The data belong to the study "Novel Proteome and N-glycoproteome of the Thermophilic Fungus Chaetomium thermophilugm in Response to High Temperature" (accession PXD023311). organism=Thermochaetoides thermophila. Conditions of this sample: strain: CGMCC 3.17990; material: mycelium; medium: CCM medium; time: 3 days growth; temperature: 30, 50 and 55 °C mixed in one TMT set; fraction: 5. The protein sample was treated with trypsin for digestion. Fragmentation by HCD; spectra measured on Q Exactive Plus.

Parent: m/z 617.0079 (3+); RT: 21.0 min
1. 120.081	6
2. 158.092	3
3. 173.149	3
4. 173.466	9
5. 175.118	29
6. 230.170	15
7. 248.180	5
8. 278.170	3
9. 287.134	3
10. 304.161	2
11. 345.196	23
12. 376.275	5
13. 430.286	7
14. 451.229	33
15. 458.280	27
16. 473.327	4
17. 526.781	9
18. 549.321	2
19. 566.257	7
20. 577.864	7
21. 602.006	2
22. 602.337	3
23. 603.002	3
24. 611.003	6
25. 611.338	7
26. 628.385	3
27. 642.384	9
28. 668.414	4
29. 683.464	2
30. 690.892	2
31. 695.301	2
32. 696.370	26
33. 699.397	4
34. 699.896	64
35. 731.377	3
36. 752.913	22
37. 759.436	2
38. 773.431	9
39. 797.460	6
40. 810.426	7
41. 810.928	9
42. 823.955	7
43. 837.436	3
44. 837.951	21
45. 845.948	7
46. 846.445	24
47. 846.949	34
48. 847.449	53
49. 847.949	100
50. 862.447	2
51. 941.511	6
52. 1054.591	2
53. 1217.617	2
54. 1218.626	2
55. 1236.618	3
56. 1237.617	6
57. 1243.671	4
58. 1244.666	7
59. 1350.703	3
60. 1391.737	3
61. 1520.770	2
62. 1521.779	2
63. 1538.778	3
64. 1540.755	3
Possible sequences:
- (+229.16)-DIPLEK(+229.16)EDFER | 0.99
Formula: C77[13C]8H135N17[15N]2O26 | Error: -0.9 ppm | Backbone bonds with an ion: 9 of 10 | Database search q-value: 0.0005 | Protein match: Sterol 24-C-methyltransferase (CTHT_0006340, G0RYD9) | Protein positions: 7-17 | Protein's organism: Chaetomium thermophilum
Fragment annotation:
* 699.896 = b8(2+)
* 451.229 = y3
* 175.118 = y1
* 458.280 = b2
* 696.370 = y9(2+)
* 345.196 = b1
* 752.913 = y10(2+)
* 837.951 = b10(2+)
* 230.170 = cleaved tag
* 642.384 = b7(2+)
* 526.781 = y6(2+)
* 773.431 = b9(2+)
* 611.338 = p-H2O(3+) M+1
* 577.864 = b6(2+)
* 566.257 = y4
* 430.286 = a2
* 941.511 = int(PLEK(+229.16)ED)
* 797.460 = b5
* 120.081 = imm(F)
* 611.003 = p-H2O(3+)
* 668.414 = b4
* 602.337 = int(K(+229.16)ED)
* 1391.737 = y9
* 287.134 = y2-NH3
* 158.092 = y1-NH3
* 731.377 = int(EK(+229.16)ED)
* 690.892 = b8-H2O(2+)
* 304.161 = y2
* 695.301 = y5